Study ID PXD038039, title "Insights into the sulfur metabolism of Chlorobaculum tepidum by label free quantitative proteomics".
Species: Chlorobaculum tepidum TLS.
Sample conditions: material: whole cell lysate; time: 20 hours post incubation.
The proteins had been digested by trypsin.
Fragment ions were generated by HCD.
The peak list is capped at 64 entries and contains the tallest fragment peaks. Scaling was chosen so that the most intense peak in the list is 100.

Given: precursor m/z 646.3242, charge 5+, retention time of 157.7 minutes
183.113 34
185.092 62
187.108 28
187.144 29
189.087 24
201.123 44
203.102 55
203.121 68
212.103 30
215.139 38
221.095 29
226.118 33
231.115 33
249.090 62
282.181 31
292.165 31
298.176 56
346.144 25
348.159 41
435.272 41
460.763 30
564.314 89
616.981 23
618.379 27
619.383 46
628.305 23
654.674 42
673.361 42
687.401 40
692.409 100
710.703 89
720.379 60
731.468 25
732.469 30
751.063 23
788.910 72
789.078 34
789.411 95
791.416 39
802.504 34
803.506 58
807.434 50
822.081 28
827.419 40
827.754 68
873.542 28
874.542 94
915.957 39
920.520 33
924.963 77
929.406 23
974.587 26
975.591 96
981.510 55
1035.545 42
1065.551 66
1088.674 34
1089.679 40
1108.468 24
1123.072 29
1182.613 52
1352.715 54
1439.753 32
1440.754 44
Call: M(ox)TVMVDYKNPALGSQHSGLFDLDKEFLR
Confidence in the match: 0.98
Close rivals: none found
Formula: C143H223N37O44S2
Explained intensity: 59%
Bond coverage: 16 of 27
From protein: Bifunctional enzyme LpxC/FabZ (lpxC/fabZ, Q8KBX0)
Measured neutral mass: 3226.585 Da
Order not shown by the fragments: M1-T2, M4-Y7, K8-N9, P10-A11, G13-Q15, G18-L19, F26-R28
Annotation: y3 435.272, y4 564.314, y5 692.409, y6 807.434, y7 920.520, y7^2 460.763, y8 1035.545, y9 1182.613, y11 1352.715, y12 1439.753, y12^2 720.379, y13^2 788.910, y16^2 924.963, y16^3 616.981, y17^2 981.510, y17^3 654.674, y19^2 1065.551, y19^3 710.703, y21^3 791.416, b2 249.090, b3 348.159, y16-H2O^2 915.957, b2-CH4SO 185.092, a2 221.095, int TV-H2O 183.113, int TV 201.123, int VM-CO 203.121, int NP 212.103, int VM 231.115, int PAL 282.181, int YK 292.165, int MVD 346.144, y13^2 13C 789.411, y12 13C 1440.754
Likely interfering peptide: TTLTAAITSVLAK (2+), giving b2 203.102, y6 618.379, y7 731.468, y8 802.504, y9 873.542, y10 974.587